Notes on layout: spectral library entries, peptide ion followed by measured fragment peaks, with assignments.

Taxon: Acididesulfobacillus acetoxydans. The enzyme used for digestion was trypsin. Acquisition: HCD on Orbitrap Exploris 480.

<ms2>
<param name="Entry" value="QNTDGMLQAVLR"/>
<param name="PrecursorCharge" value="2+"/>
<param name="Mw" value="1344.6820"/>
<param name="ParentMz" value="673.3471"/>
<mz>1122.565 1103.583 1102.608 1094.573 1062.496 1028.568 1002.539 993.520 899.516 887.523 882.129 881.793 858.784 858.467 846.449 818.460 815.769 815.435 815.110 814.780 802.466 771.421 742.744 742.415 742.087 733.374 725.388 724.369 705.376 699.456 664.347 656.336 655.843 655.329 615.811 586.374 528.255 501.297 499.177 483.264 481.164 458.315 450.267 416.289 409.732 367.191 353.190 348.696 344.155 338.185 327.130 288.203 277.122 226.084 225.099 198.088 175.120 147.114 136.077 129.103 120.082 110.072 102.056 101.072</mz>
<rel_int>59 70 18 30 19 17 51 44 87 73 26 19 29 24 82 18 32 34 23 22 38 53 34 48 18 51 21 20 17 91 100 34 29 27 17 69 40 55 54 18 23 53 71 26 21 21 21 26 21 25 19 30 18 37 27 27 49 25 77 77 95 21 46 20</rel_int>
<ion>"" "y_10+" "" "" "" "" "y_9+" "" "" "y_8+" "" "" "" "" "" "" "" "" "" "" "" "" "" "" "" "" "" "" "" "y_6+" "p-H2O++" "" "" "" "" "y_5+" "" "" "b_5-NH3+" "" "" "y_4+" "" "" "" "" "" "" "b_3+" "" "b_3-NH3+" "y_2+" "" "b_2-NH3+" "b_2-H2O+" "" "y_1+" "" "" "" "" "" "" "a_1+"</ion>
</ms2>
Certainty: probable

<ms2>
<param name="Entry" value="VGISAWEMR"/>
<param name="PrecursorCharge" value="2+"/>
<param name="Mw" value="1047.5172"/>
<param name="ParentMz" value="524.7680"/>
<mz>960.497 949.461 932.408 931.407 914.388 893.435 892.444 845.466 819.374 817.365 779.354 735.920 726.405 718.385 717.373 699.363 692.865 692.322 684.367 670.289 669.296 621.283 593.835 570.302 552.295 540.335 539.332 537.294 528.286 498.294 481.263 480.753 480.282 469.299 468.296 456.258 451.272 435.205 385.220 371.242 367.203 357.216 344.198 306.161 284.169 266.159 261.162 234.652 226.121 215.140 201.125 187.145 175.120 169.135 157.098 156.078 147.114 143.119 136.076 130.087 129.103 120.081 110.072 101.072</mz>
<rel_int>12 49 26 20 10 7 15 7 10 10 100 7 8 14 26 9 19 30 13 23 10 27 7 22 8 30 27 9 7 10 7 8 9 85 79 9 11 8 11 16 9 7 15 11 15 12 12 12 13 10 9 38 23 8 8 7 17 8 16 15 73 78 39 6</rel_int>
<ion>"" "y_8+" "" "" "" "" "y_7+" "" "" "" "y_6+" "" "" "" "" "" "" "y_5+" "" "" "" "y_4+" "" "" "" "" "" "" "" "" "" "" "" "" "" "" "" "y_3+" "" "" "" "b_4+" "" "y_2+" "" "" "" "" "" "" "" "" "y_1+" "" "b_2+" "" "" "" "" "" "a_2+" "" "" ""</ion>
</ms2>
Certainty: confident

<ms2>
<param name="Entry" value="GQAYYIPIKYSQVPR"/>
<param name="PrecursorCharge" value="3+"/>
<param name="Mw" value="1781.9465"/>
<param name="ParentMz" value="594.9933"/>
<mz>1087.632 990.573 902.515 889.472 877.493 836.920 818.441 817.461 799.446 789.432 763.926 749.399 735.416 722.890 719.357 705.381 702.382 682.404 678.878 674.408 664.873 658.355 622.334 617.384 616.373 615.348 600.860 586.332 585.820 559.334 544.320 516.310 515.815 490.279 439.251 398.174 382.249 371.240 339.243 327.136 299.141 272.166 258.110 257.127 249.162 235.109 228.136 212.105 211.145 207.114 187.072 186.088 185.130 183.151 175.120 169.062 152.036 147.114 141.067 136.076 129.103 129.066 120.082 110.072</mz>
<rel_int>100 7 24 7 26 9 21 9 29 25 19 33 8 16 6 7 6 11 21 11 11 16 8 7 8 11 21 26 24 8 77 5 11 6 15 33 6 6 7 16 9 11 6 18 11 18 6 8 10 8 7 57 6 14 9 34 7 6 9 37 58 14 9 11</rel_int>
<ion>"y_9+" "y_8+" "" "" "y_7+" "" "" "" "y_13++" "" "y_12++" "y_6+" "" "" "" "" "" "" "" "" "" "" "" "" "" "" "y_10++" "y_5+" "" "" "y_9++" "" "" "" "y_7++" "int. AYY" "" "y_3+" "int. PIK" "int. YY" "int. YY-CO" "" "" "b_3+" "" "int. AY" "int. QV" "" "int. IP" "int. AY-CO" "" "b_2+" "" "int. IP-CO" "y_1+" "b_2-NH3+" "" "" "" "imm(Y)" "" "" "" ""</ion>
</ms2>
Certainty: confident

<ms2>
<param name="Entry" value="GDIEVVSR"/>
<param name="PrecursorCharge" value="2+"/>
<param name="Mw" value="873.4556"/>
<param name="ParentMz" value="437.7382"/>
<mz>727.347 701.420 660.403 655.418 643.390 589.334 571.326 532.345 525.281 517.347 513.289 507.274 497.278 481.770 474.319 460.289 431.410 431.301 419.407 367.174 361.222 360.713 360.210 359.712 327.713 324.121 322.197 313.198 296.138 293.478 286.144 262.153 246.182 243.138 241.082 240.135 218.152 215.142 215.103 201.125 187.109 186.125 175.120 173.058 158.118 157.133 157.109 147.114 145.098 143.083 136.077 130.087 129.103 127.052 123.956 120.081 115.087 112.087 110.072 102.056 101.072</mz>
<rel_int>7 19 23 8 15 100 11 21 7 6 5 9 7 9 6 68 7 9 6 8 32 9 7 6 6 15 15 5 7 5 9 7 6 10 7 6 6 9 8 9 75 5 40 9 5 6 9 16 11 8 23 8 50 8 6 33 7 9 41 12 16</rel_int>
<ion>"" "" "" "" "" "y_5+" "y_5-H2O+" "" "" "" "" "" "" "" "" "y_4+" "" "" "" "" "y_3+" "" "" "" "" "" "" "" "" "" "b_3+" "y_2+" "" "" "" "" "" "" "" "" "" "" "y_1+" "b_2+" "" "" "y_1-H2O+" "" "" "" "" "" "" "" "" "" "" "imm(R-NH3)" "" "imm(E)" ""</ion>
</ms2>
Certainty: confident

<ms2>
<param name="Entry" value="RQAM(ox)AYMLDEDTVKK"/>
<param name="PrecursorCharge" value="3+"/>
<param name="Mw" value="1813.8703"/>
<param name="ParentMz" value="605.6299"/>
<mz>1111.612 1081.539 1078.554 1014.564 952.502 947.511 915.495 910.502 868.385 834.424 811.436 804.389 802.410 796.463 785.389 784.404 783.424 737.343 730.878 719.405 701.362 683.374 673.345 615.313 600.313 597.333 596.832 575.274 574.280 572.331 556.312 547.306 546.285 543.293 510.343 503.241 494.299 472.257 443.238 435.275 415.236 411.262 409.283 393.253 381.288 369.177 355.178 310.214 301.188 296.198 287.643 283.177 258.112 252.125 197.130 185.166 169.134 147.114 136.076 129.103 122.082 110.072 104.054 101.072</mz>
<rel_int>11 5 9 47 4 14 84 7 11 17 3 4 100 4 4 4 4 16 4 8 43 25 5 5 30 5 5 5 21 4 83 7 3 7 5 6 4 8 8 3 6 6 13 5 13 4 8 21 31 41 5 5 5 6 73 5 39 7 24 18 7 6 9 3</rel_int>
<ion>"" "" "y_9+" "" "" "y_8+" "" "" "b_7+" "y_7+" "" "b_7-CH4SO+" "" "" "" "" "" "b_6+" "" "y_6+" "" "" "b_6-CH4SO+" "" "" "" "" "" "b_5+" "" "" "" "a_5+" "" "" "b_4+" "" "" "" "" "" "" "" "" "" "b_6++" "" "" "" "" "b_5++" "" "" "b_4++" "" "" "" "y_1+" "imm(Y)" "y_1-H2O+" "" "" "imm(M)" "imm(Q)"</ion>
</ms2>
Certainty: probable